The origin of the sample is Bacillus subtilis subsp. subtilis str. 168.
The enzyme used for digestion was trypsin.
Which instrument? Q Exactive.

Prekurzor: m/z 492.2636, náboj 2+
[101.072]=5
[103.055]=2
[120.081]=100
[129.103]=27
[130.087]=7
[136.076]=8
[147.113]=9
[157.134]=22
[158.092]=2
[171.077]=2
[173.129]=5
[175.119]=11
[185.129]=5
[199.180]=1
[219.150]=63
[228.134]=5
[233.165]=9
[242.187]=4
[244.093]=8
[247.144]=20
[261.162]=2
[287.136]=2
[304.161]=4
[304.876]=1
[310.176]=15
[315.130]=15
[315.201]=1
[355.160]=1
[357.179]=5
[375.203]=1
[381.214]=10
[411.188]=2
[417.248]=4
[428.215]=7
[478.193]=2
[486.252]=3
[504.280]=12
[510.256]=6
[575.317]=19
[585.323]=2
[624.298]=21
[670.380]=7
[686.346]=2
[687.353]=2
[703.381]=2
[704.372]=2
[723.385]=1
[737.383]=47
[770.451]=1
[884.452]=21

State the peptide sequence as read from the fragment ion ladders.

The neutral mass of the precursor (m/z 492.2636, 2+) is 982.513 Da.

y ions read from the C-terminal end; the starting point is water plus a proton (19.018):
y1 147.113: +128.095 = K
y2 310.176: +163.063 = Y
y3 381.214: +71.038 = A
y4 510.256: +129.042 = E
y5 624.298: +114.042 = N
y6 737.383: +113.085 = L/I
y7 884.452: +147.069 = F
Going from the last y ion to the whole peptide (MH+): 99.07 = V

We match the spectrum to VFINEAYK, calculated mass 982.512 Da. These steps cannot tell L from I.

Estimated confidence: confident
Peak assignments:
120.081,immonium F
129.103,y1-18
130.087,y1-17
136.076,immonium Y
147.113,y1
219.150,a2
228.134,int IN
233.165,int FI-28
244.093,int NE
247.144,b2
261.162,int FI
310.176,y2
315.130,int NEA
357.179,int INE
375.203,int FIN
381.214,y3
428.215,int INEA
478.193,int NEAY
510.256,y4
624.298,y5
737.383,y6
884.452,y7